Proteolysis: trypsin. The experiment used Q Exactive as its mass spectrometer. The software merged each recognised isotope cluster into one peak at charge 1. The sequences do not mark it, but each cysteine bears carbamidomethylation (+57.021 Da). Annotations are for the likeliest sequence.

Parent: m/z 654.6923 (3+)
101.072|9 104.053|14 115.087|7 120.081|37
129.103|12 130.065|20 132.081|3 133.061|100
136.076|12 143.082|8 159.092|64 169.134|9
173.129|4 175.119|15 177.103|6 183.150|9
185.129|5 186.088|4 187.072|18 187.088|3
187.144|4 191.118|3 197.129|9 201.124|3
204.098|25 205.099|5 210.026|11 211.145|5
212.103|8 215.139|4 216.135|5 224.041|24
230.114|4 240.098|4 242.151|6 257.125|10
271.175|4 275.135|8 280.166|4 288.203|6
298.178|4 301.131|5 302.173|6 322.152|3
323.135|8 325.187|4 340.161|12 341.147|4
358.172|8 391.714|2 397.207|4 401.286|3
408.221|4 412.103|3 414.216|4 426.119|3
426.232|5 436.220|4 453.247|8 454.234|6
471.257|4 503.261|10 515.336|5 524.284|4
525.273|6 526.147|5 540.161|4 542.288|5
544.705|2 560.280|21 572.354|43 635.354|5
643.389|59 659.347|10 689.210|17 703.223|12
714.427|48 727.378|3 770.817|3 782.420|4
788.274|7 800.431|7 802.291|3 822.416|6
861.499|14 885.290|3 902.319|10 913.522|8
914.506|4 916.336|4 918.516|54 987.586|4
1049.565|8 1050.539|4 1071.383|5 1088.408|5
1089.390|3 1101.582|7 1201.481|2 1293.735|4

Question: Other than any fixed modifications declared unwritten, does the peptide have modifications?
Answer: No, none.

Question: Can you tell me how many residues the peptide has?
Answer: 18 residues.

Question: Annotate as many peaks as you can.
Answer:
m/z 175.119: y_1
m/z 288.203: y_2
m/z 401.286: y_3
m/z 515.336: y_4
m/z 572.354: y_5
m/z 643.389: y_6
m/z 714.427: y_7
m/z 861.499: y_8
m/z 918.516: y_9
m/z 1049.565: y_10
m/z 216.135: b_2
m/z 503.261: b_4
m/z 800.431: b_7
m/z 913.522: b_8
m/z 1101.582: b_10
m/z 271.175: y_2-17
m/z 782.420: b_7-18
m/z 391.714: b_7-18^2
m/z 542.288: b_10-18^2
m/z 115.087: int. AA-28
m/z 143.082: int. AA
m/z 173.129: int. LS-28
m/z 177.103: int. GF-28
m/z 183.150: int. PL-28
m/z 201.124: int. LS
m/z 205.099: int. GF
m/z 211.145: int. PL
m/z 280.166: int. PLS-18
m/z 298.178: int. PLS
m/z 104.053: immonium M
m/z 120.081: immonium F
m/z 159.092: immonium W

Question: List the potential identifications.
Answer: SKWTPLSLMGFAAGNLLR
Reliability: 99%

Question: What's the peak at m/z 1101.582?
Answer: What appears at m/z 1101.582 is b_10, namely the first 10 residues (SKWTPLSLMG), charge 1+.

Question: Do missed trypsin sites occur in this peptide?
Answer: 1 missed, following K2.